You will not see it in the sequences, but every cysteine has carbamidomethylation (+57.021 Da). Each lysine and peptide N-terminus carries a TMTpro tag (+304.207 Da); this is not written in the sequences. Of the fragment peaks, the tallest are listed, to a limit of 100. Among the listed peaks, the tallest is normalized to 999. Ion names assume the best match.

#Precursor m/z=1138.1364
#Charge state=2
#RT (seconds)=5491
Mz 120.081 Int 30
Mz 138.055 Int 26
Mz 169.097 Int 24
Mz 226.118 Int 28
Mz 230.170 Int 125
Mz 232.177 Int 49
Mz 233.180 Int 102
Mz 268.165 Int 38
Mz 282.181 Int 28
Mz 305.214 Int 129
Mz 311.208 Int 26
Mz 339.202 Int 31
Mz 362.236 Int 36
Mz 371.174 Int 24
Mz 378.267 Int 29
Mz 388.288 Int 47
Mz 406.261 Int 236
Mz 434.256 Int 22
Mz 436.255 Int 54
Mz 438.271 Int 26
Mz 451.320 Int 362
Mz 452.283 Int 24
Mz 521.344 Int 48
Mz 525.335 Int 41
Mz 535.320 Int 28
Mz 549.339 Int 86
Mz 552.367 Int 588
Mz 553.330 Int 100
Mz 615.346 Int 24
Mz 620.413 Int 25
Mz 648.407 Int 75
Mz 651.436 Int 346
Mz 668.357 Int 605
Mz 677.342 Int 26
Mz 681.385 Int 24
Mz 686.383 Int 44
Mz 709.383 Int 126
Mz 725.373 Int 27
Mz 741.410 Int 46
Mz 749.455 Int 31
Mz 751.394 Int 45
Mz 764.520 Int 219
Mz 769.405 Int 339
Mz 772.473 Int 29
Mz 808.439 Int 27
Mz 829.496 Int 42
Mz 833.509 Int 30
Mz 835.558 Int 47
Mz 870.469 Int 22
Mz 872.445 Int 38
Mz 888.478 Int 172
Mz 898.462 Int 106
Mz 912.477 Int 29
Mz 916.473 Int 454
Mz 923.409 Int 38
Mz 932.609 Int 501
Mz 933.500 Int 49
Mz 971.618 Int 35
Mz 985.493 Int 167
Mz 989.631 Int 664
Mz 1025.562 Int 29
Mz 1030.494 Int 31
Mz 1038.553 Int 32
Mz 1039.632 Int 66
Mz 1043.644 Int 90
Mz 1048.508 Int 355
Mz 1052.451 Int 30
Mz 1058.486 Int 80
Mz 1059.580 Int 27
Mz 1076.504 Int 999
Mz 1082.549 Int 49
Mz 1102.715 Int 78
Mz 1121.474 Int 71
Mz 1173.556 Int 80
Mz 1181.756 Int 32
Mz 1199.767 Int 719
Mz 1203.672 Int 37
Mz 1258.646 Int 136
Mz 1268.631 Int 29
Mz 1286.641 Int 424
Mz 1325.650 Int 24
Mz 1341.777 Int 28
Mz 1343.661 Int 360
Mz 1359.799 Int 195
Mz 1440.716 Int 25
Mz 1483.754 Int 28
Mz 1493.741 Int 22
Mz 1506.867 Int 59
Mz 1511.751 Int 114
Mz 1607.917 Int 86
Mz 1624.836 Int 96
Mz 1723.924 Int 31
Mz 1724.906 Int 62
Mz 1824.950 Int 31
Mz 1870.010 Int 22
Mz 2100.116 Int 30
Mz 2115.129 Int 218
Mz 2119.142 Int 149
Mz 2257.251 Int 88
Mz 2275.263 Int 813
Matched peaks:
immonium F	120.081
internal PA	169.097
internal GPA	226.118
internal PLG	268.165
internal PAL	282.181
cleaved tag	305.214
internal LGPA	339.202
internal CPL	371.174
a1+	378.267
b1+	406.261
internal PLGPA	436.255
y1+	451.320
a2+	525.335
b2-H2O+	535.320
internal PLGPAL	549.339
y2+	552.367
b2+	553.330
y3+	651.436
b3+	668.357
a4+	741.410
b4-H2O+	751.394
y4+	764.520
b4+	769.405
y5+	835.558
a5+	888.478
b5-H2O+	898.462
b5+	916.473
y6+	932.609
y7-H2O+	971.618
y7+	989.631
a6+	1048.508
b6-H2O+	1058.486
b6+	1076.504
y8+	1102.715
b7+	1173.556
y9-H2O+	1181.756
y9+	1199.767
a8+	1258.646
b8-H2O+	1268.631
b8+	1286.641
b9-H2O+	1325.650
y10-H2O+	1341.777
b9+	1343.661
y10+	1359.799
b10+	1440.716
a11+	1483.754
b11-H2O+	1493.741
y11+	1506.867
b11+	1511.751
y12+	1607.917
b12+	1624.836
b14+	1824.950
y14+	1870.010
parent+	2275.263
Candidates, best first:
1. TFDTFCPLGPALVTK (near certain, 99%)
Mods: only the fixed ones; Precursor mass error: +0.1 ppm; Intensity explained: 81%; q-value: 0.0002; From protein: Oxaloacetate tautomerase Fahd2a, mitochondrial (Fahd2a, B2RYW9); Protein positions: 209-223; Protein's organism: Rattus norvegicus; Precursor neutral mass: 2274.258 Da; Residues whose order the peaks leave open: none

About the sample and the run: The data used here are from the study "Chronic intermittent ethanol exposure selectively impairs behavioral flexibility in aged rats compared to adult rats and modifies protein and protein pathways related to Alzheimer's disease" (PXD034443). The sample was sourced from Rattus norvegicus. Sample conditions: material: hippocampus; time: aged (70 weeks old at start); tmt mix: ethanol gavage and water gavage rats; fraction: 16. Proteins were proteolysed with trypsin. Mass spectrometer used: Q Exactive HF.